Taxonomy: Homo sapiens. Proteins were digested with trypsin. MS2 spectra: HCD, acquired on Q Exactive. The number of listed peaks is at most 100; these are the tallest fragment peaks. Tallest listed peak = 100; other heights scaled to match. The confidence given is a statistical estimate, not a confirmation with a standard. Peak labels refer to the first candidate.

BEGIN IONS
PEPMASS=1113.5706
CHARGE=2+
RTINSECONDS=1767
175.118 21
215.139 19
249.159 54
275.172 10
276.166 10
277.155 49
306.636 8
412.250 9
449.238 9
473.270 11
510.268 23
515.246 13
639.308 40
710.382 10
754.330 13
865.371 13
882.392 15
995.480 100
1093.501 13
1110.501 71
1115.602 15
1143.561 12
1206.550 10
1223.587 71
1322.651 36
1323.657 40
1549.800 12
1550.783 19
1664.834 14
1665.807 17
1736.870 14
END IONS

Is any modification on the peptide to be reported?
Yes, record deamidation on N11.

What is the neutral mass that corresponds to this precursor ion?
In daltons, 2225.127, from (m/z − 1.00728) × 2.

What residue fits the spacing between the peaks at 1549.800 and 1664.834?
For a gap of 115.034, the match is aspartate (D), with residue mass 115.027.

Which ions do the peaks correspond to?
y1+ (175.118), internal-LT (215.139), a2+ (249.159), y2+ (276.166), b2+ (277.155), internal-YLTA (449.238), b4-H2O+ (473.270), y4+ (510.268), y5+ (639.308), y6+ (754.330), y7-NH3+ (865.371), y7+ (882.392), y8+ (995.480), y9+ (1110.501), y10-NH3+ (1206.550), y10+ (1223.587), y11+ (1322.651), y11+ iso1 (1323.657), y13+ (1549.800), y14+ (1664.834)

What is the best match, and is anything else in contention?
1) IYLTADNLVLN[+0.9840]LQDESFTR 99%

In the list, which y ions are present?
y1, y2, y4, y5, y6, y7, y8, y9, y10, y11, y13 and y14.